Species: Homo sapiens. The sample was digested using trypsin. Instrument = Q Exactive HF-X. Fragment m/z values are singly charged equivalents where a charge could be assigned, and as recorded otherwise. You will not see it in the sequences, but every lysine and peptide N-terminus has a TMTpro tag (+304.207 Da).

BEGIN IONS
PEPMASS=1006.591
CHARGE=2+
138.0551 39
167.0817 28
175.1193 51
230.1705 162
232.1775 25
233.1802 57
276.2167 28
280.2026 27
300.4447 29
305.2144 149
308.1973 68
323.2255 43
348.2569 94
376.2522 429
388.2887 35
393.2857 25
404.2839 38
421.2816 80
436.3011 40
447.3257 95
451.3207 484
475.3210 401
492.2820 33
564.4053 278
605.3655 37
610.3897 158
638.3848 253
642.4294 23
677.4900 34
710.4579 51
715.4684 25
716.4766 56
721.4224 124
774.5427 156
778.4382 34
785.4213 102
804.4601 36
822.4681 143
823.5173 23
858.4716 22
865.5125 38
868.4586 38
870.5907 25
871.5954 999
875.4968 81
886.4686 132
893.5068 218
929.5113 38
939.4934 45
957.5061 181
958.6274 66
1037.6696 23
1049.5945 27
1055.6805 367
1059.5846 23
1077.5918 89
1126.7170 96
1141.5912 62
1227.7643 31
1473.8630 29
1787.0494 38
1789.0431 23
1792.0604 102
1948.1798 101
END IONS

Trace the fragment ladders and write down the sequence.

The precursor ion (m/z 1006.591, charge 2+) has a neutral mass of 2011.167 Da.

The y ladder begins at 19.018 (water plus a proton) and is read from the C-terminus:
y1 451.3207: +432.3029 = K(+304.21)
y2 564.4053: +113.0846 = L/I
y3 677.4900: +113.0847 = L/I
y4 774.5427: +97.0527 = P
y5 871.5954: +97.0527 = P
y6 958.6274: +87.0320 = S
y7 1055.6805: +97.0531 = P
y8 1126.7170: +71.0365 = A
y9 1227.7643: +101.0473 = T
Intact peptide (MH+) less the final y ion: 784.41 = a stretch of undetermined residues

Series: b; read from: N-terminus; start: a proton (1.007):
b1 376.2522: +375.2449 = A with the terminal +304.21
b2 475.3210: +99.0688 = V
b3 638.3848: +163.0638 = Y
b4 785.4213: +147.0365 = M(+15.99)
b5 886.4686: +101.0473 = T
b6 957.5061: +71.0375 = A
b8 1141.5912: +184.0851 = a gap that fits P + S (order open)

It matches AVYM[Oxidation]TAPSPPIIK, which is 2011.167 Da by calculation. The ladders do not distinguish L from I.

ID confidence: very strong
Peak identities:
305.2144	tag ion
308.1973	int(PPI)
348.2569	a1
376.2522	b1
421.2816	int(PPII)
447.3257	a2
451.3207	y1
475.3210	b2
492.2820	int(PSPPI)
564.4053	y2
605.3655	int(PSPPII)
610.3897	a3
638.3848	b3
677.4900	y3
721.4224	b4-64
774.5427	y4
785.4213	b4
822.4681	b5-64
858.4716	a5
868.4586	b5-18
871.5954	y5
886.4686	b5
893.5068	b6-64
929.5113	a6
939.4934	b6-18
957.5061	b6
958.6274	y6
1037.6696	y7-18
1055.6805	y7
1077.5918	b8-64
1126.7170	y8
1141.5912	b8
1227.7643	y9
1473.8630	y11-64